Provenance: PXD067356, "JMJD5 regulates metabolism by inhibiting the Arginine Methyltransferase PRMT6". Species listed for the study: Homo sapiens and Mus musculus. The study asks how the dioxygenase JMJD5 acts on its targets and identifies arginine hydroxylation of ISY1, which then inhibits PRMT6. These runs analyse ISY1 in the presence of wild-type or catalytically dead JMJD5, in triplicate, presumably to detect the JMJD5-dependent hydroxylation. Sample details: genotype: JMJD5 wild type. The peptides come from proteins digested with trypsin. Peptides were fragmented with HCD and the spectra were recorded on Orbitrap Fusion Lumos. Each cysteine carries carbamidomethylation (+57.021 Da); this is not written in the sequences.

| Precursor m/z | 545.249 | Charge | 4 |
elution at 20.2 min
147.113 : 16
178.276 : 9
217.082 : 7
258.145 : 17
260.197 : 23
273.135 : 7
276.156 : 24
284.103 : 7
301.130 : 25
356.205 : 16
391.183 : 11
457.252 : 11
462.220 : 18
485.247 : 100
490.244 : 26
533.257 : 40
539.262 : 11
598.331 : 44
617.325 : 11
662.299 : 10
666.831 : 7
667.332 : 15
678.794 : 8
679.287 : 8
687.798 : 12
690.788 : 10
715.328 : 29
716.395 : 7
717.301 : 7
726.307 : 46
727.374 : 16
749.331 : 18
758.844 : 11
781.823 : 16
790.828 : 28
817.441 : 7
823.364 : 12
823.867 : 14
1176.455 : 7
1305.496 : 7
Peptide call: RQAEIEAERCGESEAADEK (0.99)
Chemical formula: C85H140N28O37S; Cleavages seen: 12 of 18; Stretches of unproven order: R1-A3, E8-E12
Fragment assignments: 147.11 -> y1 | 276.16 -> y2 | 391.18 -> y3 | 462.22 -> y4 | 533.26 -> y5 | 662.30 -> y6 | 749.33 -> y7 | 690.79 -> y12(2+) | 726.31 -> y13(2+) | 790.83 -> y14(2+) | 356.21 -> b3 | 485.25 -> b4 | 598.33 -> b5 | 727.37 -> b6 | 715.33 -> b12(2+) | 758.84 -> b13(2+) | 823.36 -> b14(2+) | 258.15 -> y2-18 | 717.30 -> y13-18(2+) | 781.82 -> y14-18(2+) | 457.25 -> a4 | 217.08 -> ES internal | 823.87 -> b14(2+) iso1